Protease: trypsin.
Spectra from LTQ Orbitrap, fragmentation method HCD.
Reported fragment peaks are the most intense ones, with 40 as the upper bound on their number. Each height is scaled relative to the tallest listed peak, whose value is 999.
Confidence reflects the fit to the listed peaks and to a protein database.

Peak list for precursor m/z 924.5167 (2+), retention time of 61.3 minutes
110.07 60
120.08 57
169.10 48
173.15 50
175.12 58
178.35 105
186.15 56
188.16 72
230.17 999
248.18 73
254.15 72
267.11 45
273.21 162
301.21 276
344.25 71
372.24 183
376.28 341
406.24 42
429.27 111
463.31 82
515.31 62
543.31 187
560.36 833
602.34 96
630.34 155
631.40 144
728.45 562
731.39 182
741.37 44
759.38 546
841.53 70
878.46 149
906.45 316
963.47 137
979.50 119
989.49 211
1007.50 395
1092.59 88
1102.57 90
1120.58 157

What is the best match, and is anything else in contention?
[+229.1629]-AAGNSEFTLPAPSK[+229.1629] [99%]

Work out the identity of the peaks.
376.28  y1
463.31  y2
560.36  y3
631.40  y4
728.45  y5
841.53  y6
301.21  b1
372.24  b2
429.27  b3
543.31  b4
630.34  b5
759.38  b6
906.45  b7
1007.50  b8
1120.58  b9
741.37  b6-H2O
989.49  b8-H2O
1102.57  b9-H2O
273.21  a1
344.25  a2
515.31  a4
602.34  a5
731.39  a6
878.46  a7
979.50  a8
1092.59  a9
169.10  internal PA
120.08  immonium F
230.17  whole tag

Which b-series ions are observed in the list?
b1, b2, b3, b4, b5, b6, b7, b8 and b9.

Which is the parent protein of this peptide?
Ubinuclein-1 (UBN1, Q9NPG3, Homo sapiens), residues 687 to 700.

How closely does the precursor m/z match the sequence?
The error is -0.3 ppm relative to the theoretical m/z of 924.5170.